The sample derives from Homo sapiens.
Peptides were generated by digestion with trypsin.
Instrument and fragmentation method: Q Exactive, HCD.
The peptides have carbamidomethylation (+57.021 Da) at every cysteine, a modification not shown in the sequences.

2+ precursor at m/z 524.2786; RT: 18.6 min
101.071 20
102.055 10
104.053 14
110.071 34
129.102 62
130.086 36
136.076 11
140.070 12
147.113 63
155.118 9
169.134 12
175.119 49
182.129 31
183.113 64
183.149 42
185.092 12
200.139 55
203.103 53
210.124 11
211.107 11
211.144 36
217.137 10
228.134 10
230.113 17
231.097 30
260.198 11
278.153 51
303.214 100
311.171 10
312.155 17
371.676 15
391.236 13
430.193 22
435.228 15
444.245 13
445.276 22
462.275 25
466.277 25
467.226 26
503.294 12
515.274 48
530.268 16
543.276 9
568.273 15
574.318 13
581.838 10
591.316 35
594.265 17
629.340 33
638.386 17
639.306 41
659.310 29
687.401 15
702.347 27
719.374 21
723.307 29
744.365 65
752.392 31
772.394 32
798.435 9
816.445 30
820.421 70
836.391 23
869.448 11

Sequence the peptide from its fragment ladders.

The precursor has m/z 524.2786 and charge 2+, which gives a neutral mass of 1046.543 Da.

Series: y; read from: C-terminus; start: water plus a proton (19.018):
y1 147.113: +128.095 = K
y2 278.153: +131.040 = M
y3 391.236: +113.083 = L/I
y4 462.275: +71.039 = A
y5 591.316: +129.041 = E
y6 719.374: +128.058 = Q
y7 820.421: +101.047 = T
From the last y ion to the whole peptide (MH+): 227.13 = a gap consistent with A + R, or L/I + N, or Q + V

Partial sequence: (227.13 Da)TQEALMK. Each L may be isoleucine.

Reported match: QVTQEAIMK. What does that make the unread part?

227.13 = QV (calculated 227.127)
Its calculated mass is 1046.543 Da, and the precursor gives 1046.543.

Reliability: 99%
Identified fragments: 820.421 [y7] | 147.113 [y1] | 129.102 [y1-H2O] | 200.139 [a2] | 278.153 [y2] | 515.274 [precursor-H2O^2] | 639.306 [b6-H2O] | 130.086 [y1-NH3] | 591.316 [y5] | 752.392 [b7-H2O] | 702.347 [y6-NH3] | 462.275 [y4] | 430.193 [int. TQEA] | 719.374 [y6] | 101.071 [a1] | 312.155 [b3-NH3] | 568.273 [b5-H2O] | 104.053 [immonium M] | 391.236 [y3] | 210.124 [b2-H2O] | 211.107 [b2-NH3] | 228.134 [b2] | 102.055 [immonium E] | 311.171 [b3-H2O]